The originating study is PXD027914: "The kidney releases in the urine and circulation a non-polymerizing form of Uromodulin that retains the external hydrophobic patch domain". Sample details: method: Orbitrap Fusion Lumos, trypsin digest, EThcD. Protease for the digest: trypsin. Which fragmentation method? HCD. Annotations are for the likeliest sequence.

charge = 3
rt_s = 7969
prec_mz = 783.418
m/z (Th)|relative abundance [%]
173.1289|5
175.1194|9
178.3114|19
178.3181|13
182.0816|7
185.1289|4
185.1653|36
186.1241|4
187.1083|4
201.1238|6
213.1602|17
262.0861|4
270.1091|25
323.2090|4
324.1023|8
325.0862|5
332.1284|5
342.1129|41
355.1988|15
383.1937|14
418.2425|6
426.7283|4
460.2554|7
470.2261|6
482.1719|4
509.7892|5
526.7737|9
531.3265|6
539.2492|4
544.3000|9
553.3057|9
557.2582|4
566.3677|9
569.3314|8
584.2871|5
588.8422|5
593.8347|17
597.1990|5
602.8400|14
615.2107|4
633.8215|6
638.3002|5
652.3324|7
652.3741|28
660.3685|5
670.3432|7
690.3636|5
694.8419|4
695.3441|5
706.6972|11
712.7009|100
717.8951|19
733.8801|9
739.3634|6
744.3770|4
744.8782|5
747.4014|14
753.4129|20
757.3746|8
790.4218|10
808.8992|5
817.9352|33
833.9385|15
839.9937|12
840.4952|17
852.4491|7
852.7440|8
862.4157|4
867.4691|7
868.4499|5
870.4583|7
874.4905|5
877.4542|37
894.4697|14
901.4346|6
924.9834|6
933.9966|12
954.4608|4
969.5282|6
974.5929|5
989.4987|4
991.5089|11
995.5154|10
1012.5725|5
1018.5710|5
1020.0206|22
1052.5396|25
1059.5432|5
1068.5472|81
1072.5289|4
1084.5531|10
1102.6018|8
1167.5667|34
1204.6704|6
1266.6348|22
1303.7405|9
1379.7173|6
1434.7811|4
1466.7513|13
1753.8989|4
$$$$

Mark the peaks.
175.1194	y1 +R
418.2425	y3 +KD
531.3265	y4 +I
660.3685	y5 +E
747.4014	y6 +S
894.4697	y7 +F
995.5154	y8 +T
1052.5396	y9 +G
526.7737	y9^2
1167.5667	y10 +N[+0.9840]
584.2871	y10^2
1266.6348	y11 +V
633.8215	y11^2
1379.7173	y12 +L
690.3636	y12^2
1466.7513	y13 +S
733.8801	y13^2
790.4218	y14^2 +L
833.9385	y15^2 +S
1753.8989	y16 +S
877.4542	y16^2
933.9966	y17^2 +I
991.5089	y18^2 +D
1020.0206	y19^2 +G
1068.5472	y20^2 +P
712.7009	y20^3
213.1602	b2 +IV
969.5282	b10
868.4499	y16-H2O^2
924.9834	y17-H2O^2
1059.5432	y20-H2O^2
185.1653	a2
270.1091	int PGD
383.1937	int PGDI
470.2261	int PGDIS
557.2582	int PGDISS

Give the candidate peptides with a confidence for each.
IVPGDISSLSLVN[+0.9840]GTFSEIKDR, 99%